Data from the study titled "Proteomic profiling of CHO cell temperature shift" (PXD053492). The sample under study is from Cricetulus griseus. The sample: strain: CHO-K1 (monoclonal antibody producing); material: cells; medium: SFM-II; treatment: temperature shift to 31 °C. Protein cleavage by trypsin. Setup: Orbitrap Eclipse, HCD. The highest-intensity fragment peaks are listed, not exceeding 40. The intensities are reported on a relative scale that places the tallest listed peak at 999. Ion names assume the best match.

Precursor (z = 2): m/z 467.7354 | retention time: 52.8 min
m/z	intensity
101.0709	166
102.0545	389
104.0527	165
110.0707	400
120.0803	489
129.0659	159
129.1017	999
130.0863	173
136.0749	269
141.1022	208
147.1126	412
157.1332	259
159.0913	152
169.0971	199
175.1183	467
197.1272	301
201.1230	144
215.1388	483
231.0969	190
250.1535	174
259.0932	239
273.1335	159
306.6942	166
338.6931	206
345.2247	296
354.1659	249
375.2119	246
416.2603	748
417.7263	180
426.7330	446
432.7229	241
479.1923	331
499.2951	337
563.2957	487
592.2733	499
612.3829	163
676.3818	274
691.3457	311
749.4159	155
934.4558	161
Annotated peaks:
175.12: y1+ +R
345.22: y3+ +AV
416.26: y4+ +A
563.30: y5+ +M[Oxidation]
676.38: y6+ +L
338.69: y6++
259.09: b2+ +EE
499.30: y5-CH4SO+
612.38: y6-CH4SO+
306.69: y6-CH4SO++
354.17: b3-H2O+
102.05: a1+
231.10: a2+
104.05: M immonium
Call: EELM[Oxidation]AAVR [almost certain]
Modifications: oxidation on M4
Precursor error: -2.9 ppm
Cleavages seen: 5 of 7
Organism: Cricetulus griseus
Observed mass: 933.456 Da
Order taken from the database: A6-V7